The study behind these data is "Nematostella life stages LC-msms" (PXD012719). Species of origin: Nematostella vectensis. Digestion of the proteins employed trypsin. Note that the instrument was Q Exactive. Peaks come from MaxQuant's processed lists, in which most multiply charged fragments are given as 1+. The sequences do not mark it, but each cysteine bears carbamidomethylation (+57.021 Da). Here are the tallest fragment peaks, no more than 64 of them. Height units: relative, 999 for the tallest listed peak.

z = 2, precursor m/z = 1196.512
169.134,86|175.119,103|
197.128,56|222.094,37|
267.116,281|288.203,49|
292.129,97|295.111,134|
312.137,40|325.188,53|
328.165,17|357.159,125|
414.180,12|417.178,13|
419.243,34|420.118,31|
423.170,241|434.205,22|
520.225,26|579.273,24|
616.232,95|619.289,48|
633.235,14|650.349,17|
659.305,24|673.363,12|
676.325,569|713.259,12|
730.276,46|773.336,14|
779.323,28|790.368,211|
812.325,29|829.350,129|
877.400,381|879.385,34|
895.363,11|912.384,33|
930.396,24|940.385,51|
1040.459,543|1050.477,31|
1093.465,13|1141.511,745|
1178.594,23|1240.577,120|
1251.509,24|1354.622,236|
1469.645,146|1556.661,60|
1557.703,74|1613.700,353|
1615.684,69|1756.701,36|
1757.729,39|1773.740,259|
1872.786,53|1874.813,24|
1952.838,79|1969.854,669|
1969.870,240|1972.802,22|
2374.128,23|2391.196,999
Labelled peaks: int. PV-CO = 169.134 | y1 = 175.119 | int. PV = 197.128 | a2 = 267.116 | y2 = 288.203 | int. YQ = 292.129 | b2 = 295.111 | int. QPV = 325.188 | int. PVC = 357.159 | int. PVCG = 414.180 | y3 = 419.243 | int. CGSD = 420.118 | b3 = 423.170 | b4 = 520.225 | y4 = 579.273 | b5 = 619.289 | y5-NH3 = 659.305 | y5 = 676.325 | y6-NH3 = 773.336 | b6 = 779.323 | y6 = 790.368 | y7 = 877.400 | y8 = 1040.459 | y9 = 1141.511 | y10 = 1240.577 | b11 = 1251.509 | y11 = 1354.622 | y12 = 1469.645 | y14 = 1613.700 | y15-NH3 = 1756.701 | y15 = 1773.740 | y16 = 1872.786 | y17-NH3 = 1952.838 | y17 = 1969.854
Matches:
- MYQPVCGSDNVTYSNPCMLR (secure, 99%)
Elemental formula: C99H154N28O33S4
Monoisotopic mass: 2391.0116 Da
Matched intensity: 72%
Measured neutral mass: 2391.009 Da